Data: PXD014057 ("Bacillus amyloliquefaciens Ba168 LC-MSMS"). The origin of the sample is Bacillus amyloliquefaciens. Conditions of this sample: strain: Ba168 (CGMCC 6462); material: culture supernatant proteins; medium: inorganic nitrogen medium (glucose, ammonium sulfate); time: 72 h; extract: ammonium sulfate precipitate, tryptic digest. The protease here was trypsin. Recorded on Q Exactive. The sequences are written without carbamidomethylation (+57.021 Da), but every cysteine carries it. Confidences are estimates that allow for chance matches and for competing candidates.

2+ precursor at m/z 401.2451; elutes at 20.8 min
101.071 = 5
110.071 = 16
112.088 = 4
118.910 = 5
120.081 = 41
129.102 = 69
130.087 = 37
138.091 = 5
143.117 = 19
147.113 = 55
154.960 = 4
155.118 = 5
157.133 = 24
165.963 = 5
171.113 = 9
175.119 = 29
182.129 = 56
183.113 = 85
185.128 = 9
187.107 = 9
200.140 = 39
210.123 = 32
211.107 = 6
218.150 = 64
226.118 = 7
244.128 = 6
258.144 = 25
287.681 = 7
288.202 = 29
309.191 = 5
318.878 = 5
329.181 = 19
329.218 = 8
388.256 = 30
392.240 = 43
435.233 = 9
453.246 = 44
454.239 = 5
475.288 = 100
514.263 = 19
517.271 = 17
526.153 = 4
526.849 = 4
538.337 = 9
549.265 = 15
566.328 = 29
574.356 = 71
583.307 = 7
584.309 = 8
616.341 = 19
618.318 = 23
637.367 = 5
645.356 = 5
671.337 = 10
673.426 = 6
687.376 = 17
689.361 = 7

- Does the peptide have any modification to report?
  None.

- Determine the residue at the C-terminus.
  Lysine, written K.

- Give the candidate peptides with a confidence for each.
  #1 QVVSGIAK 99%

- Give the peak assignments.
  a1 101.071; y1-H2O 129.102; y1-NH3 130.087; int(GI-CO) 143.117; y1 147.113; int(IA-CO) 157.133; int(GI) 171.113; int(IA) 185.128; int(VS) 187.107; a2 200.140; b2-H2O 210.123; b2-NH3 211.107; y2 218.150; int(VSG-H2O) 226.118; int(VSG) 244.128; int(SGI) 258.144; y6²⁺ 287.681; b3-H2O 309.191; int(SGIA) 329.181; y4 388.256; prec-H2O²⁺ 392.240; b5-H2O 453.246; y5 475.288; b6-H2O 566.328; y6 574.356; b7-H2O 637.367; y7 673.426

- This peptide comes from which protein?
  Methionine--tRNA ligase (metS, K9USA2), residues 599 to 606; it is shared, with other genes numbering 1.

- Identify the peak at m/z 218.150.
  m/z 218.150: y2, the last 2 residues (AK), charge 1+.